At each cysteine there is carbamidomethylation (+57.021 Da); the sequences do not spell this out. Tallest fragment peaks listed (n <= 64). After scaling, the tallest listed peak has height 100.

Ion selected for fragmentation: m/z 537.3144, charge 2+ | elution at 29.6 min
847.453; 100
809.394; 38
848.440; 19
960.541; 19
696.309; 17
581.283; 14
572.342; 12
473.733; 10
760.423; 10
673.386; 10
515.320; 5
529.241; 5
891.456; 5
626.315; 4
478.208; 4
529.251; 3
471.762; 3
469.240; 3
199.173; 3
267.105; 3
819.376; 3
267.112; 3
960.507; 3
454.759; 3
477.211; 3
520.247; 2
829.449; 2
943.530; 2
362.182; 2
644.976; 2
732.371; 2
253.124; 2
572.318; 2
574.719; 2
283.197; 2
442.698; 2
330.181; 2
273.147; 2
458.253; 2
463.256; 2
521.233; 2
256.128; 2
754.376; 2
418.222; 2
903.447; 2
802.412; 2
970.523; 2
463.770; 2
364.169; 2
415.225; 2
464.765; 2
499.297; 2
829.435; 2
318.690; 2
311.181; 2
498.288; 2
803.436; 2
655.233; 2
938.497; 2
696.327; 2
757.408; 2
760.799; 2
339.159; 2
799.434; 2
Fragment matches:
  515.320 y5
  572.342 y6 +G
  673.386 y7 +T
  760.423 y8 +S
  847.453 y9 +S
  960.541 y10 +L
  757.408 b8
  498.288 y5-NH3
  829.435 y9-H2O
  415.225 y9-H2O²⁺
  471.762 y10-H2O²⁺
  256.128 int TGP
Rank 1: ILSSTGPTLGK (more likely than not); LLSSTGPTLGK (less likely)
Neutral mass: 1072.614 Da

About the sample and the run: The biological source of the sample is Candidatus Lokiarchaeum ossiferum. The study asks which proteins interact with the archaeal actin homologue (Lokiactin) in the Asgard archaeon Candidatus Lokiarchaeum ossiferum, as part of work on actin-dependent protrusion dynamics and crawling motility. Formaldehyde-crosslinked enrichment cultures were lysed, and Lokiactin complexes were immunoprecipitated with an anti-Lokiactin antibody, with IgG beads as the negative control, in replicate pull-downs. enzyme=trypsin. Analysis was carried out on timsTOF HT.